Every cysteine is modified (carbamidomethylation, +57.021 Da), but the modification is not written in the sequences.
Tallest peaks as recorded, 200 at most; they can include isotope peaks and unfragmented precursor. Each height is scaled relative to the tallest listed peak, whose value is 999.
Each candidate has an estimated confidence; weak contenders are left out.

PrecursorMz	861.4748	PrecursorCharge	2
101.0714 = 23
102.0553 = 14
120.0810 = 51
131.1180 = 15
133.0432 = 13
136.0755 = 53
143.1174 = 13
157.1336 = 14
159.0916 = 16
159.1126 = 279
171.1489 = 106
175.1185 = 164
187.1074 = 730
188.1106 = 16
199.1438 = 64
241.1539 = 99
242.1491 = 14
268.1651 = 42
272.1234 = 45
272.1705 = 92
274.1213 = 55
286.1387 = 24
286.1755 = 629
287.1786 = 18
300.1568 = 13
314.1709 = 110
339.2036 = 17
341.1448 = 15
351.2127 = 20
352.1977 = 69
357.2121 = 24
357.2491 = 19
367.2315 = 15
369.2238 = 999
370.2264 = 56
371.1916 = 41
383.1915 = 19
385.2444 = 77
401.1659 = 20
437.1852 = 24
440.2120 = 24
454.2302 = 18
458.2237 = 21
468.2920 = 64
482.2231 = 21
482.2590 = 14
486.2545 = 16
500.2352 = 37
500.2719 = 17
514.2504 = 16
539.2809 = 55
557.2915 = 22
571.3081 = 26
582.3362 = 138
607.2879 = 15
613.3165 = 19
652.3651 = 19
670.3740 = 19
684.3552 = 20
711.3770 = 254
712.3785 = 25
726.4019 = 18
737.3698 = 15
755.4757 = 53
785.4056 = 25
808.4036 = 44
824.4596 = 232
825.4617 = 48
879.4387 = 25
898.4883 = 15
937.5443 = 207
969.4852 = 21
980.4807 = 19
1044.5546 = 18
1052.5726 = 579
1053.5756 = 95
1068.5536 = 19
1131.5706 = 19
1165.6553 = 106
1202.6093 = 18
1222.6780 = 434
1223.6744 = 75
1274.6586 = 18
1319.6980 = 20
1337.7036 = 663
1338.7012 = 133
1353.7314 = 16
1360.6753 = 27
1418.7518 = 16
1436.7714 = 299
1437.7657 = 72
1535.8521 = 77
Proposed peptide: SVVVN[Deamidated]GIDLLENVPPR (0.99)
Formula: C76H128N20O25
Mass error: -0.5 ppm
Share of listed intensity explained: 88%
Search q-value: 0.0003
From protein: Coronin-2B (Coro2b, Q8BH44)
Peaks accounted for:
* 175.1185 = y1
* 272.1705 = y2
* 369.2238 = y3
* 468.2920 = y4
* 582.3362 = y5
* 711.3770 = y6
* 824.4596 = y7
* 937.5443 = y8
* 1052.5726 = y9
* 1165.6553 = y10
* 1222.6780 = y11
* 1337.7036 = y12
* 1436.7714 = y13
* 1535.8521 = y14
* 187.1074 = b2
* 286.1755 = b3
* 385.2444 = b4
* 500.2719 = b5
* 557.2915 = b6
* 670.3740 = b7
* 785.4056 = b8
* 898.4883 = b9
* 1353.7314 = b13
* 351.2127 = y3-H2O
* 352.1977 = y3-NH3
* 1319.6980 = y12-H2O
* 1418.7518 = y13-H2O
* 268.1651 = b3-H2O
* 367.2315 = b4-H2O
* 482.2590 = b5-H2O
* 539.2809 = b6-H2O
* 652.3651 = b7-H2O
* 159.1126 = a2
* 357.2491 = a4
* 171.1489 = int VV-CO
* 199.1438 = int VV
* 272.1234 = int VN[Deamidated]G
* 286.1387 = int N[Deamidated]GI
* 314.1709 = int VVN[Deamidated]
* 371.1916 = int VVN[Deamidated]G
* 401.1659 = int N[Deamidated]GID
* 440.2120 = int ENVP
* 102.0553 = imm. E
* 188.1106 = b2 isotope
* 287.1786 = b3 isotope
* 370.2264 = y3 isotope
* 712.3785 = y6 isotope
* 825.4617 = y7 isotope
* 1053.5756 = y9 isotope
* 1223.6744 = y11 isotope
* 1338.7012 = y12 isotope
* 1437.7657 = y13 isotope

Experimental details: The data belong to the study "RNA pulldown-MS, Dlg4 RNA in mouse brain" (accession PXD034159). Biological source: Mus musculus. Conditions of this sample: material: brain lysate; extract: RNA pulldown eluate (biotin elution). The peptides result from digestion with trypsin. The experiment used Q Exactive HF as its mass spectrometer.